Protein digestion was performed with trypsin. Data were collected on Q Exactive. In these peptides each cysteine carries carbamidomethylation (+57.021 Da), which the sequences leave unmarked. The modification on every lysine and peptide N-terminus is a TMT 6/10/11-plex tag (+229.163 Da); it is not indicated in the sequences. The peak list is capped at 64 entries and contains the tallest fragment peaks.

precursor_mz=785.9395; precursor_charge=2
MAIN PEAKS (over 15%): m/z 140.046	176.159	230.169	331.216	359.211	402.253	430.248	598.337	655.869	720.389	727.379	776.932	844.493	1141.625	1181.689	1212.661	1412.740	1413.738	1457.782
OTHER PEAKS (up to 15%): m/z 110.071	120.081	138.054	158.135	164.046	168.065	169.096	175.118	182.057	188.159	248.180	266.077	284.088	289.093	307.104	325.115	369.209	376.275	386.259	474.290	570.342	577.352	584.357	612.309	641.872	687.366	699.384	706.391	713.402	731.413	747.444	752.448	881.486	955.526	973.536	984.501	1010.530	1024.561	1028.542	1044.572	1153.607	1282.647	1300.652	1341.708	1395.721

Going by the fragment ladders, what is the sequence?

The 2+ precursor ion, m/z 785.9395, has neutral mass 1569.864 Da.

From a start of water plus a proton (19.018), the y ions read from the C-terminal end:
y(n) 747.444: +728.426 = an unresolved gap
y(n) 844.493: +97.049 = P
y(n) 973.536: +129.043 = E
y(n) 1044.572: +71.036 = A
y(n) 1141.625: +97.053 = P
y(n) 1212.661: +71.036 = A
Intact peptide (MH+) less the final y ion: 358.21 = E with the terminal +229.16

b fragments, read from the N-terminus, starting with one proton (1.007):
b1 359.211: +358.204 = E with the terminal +229.16
b2 430.248: +71.037 = A
b4 598.337: +168.089 = a gap that could be A + P
b5 727.379: +129.042 = E
b7 1181.689: +454.310 = a gap that could be K(+229.16) + P
Subtracting water and the last b ion from MH+: 371.17 = an unresolved gap

Given the precursor mass, the b ion at 1181.689 and the y ion at 747.444 break bonds that are 357.25 apart: K(+229.16)

Partial sequence: EAPAEPK[371.17 Da].

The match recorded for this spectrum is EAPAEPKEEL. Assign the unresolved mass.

EEL accounts for the 371.17 gap (calc. 371.169).
The whole peptide comes to 1569.866 Da, against 1569.864 measured.

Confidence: high, 99%
Ion assignments:
169.10 → int. AP
230.17 → whole tag
331.22 → a1
359.21 → b1
402.25 → a2
430.25 → b2
570.34 → a4
584.36 → int. EPK
598.34 → b4
655.87 → b8++
699.38 → a5
713.40 → int. EPKE
720.39 → b9++
727.38 → b5
747.44 → y4
752.45 → int. PAEPK
776.93 → p-H2O++
844.49 → y5
881.49 → int. PAEPKE
955.53 → y6-H2O
973.54 → y6
1044.57 → y7
1141.63 → y8
1181.69 → b7
1212.66 → y9